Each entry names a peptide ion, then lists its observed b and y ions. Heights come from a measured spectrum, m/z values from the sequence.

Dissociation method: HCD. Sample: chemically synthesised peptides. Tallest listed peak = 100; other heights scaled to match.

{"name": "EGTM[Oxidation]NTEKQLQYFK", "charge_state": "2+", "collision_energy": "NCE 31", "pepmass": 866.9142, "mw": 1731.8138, "Mz": [147.1128,187.0713,288.1190,294.1812,435.1544,457.2445,518.2242,549.1973,574.7662,585.3031,638.7955,649.8406,698.3872,720.3272,723.3583,773.8821,779.2876,802.3929,907.3826,954.5407,1035.4412,1083.5834,1148.5253,1184.6310,1276.5837,1298.6740,1439.6471], "I": [45,4,10,100,9,82,2,2,2,35,8,9,30,16,18,11,8,17,7,28,8,24,15,23,11,21,6], "ion": ["y1","b2","b3","y2","b4","y3","b9²⁺","b5","b10²⁺","y4","b11²⁺","y10²⁺","y5","b12²⁺","y11²⁺","y12²⁺","b7","y13²⁺","b8","y7","b9","y8","b10","y9","b11","y10","b12"]}

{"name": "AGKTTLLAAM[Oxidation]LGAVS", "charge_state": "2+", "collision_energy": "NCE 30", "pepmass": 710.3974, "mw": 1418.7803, "Mz": [106.0499,129.0659,205.1183,257.1608,276.1554,333.1768,358.2085,378.7343,414.2529,446.2609,459.2562,487.7706,544.3126,572.3402,572.8234,593.2963,608.3419,664.3334,685.4243,735.3705,756.4614,827.4985,848.4546,974.5339,1087.6180,1144.6394,1215.6765], "I": [5,6,100,16,4,7,16,13,34,19,19,83,20,64,78,9,25,11,84,5,65,61,5,58,27,28,84], "ion": ["y1","b2","y2","b3","y3","y4","b4","b8²⁺","b9²⁺","y5","b5","b10²⁺","b11²⁺","b6","b12²⁺","y6","b13²⁺","y7","b7","y8","b8","b9","y9","b10","b11","b12","b13"]}

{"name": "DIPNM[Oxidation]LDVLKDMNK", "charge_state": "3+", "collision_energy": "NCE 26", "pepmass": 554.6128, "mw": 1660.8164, "Mz": [147.1128,229.1183,261.1557,392.1962,424.2390,507.2231,587.2494,635.3181,668.8336,717.3600,847.4706,962.4976], "I": [5,10,2,1,2,2,4,6,11,100,3,2], "ion": ["y1","b2","y2","y3","y7²⁺","y4","b5","y5","y11²⁺","y12²⁺","y7","y8"]}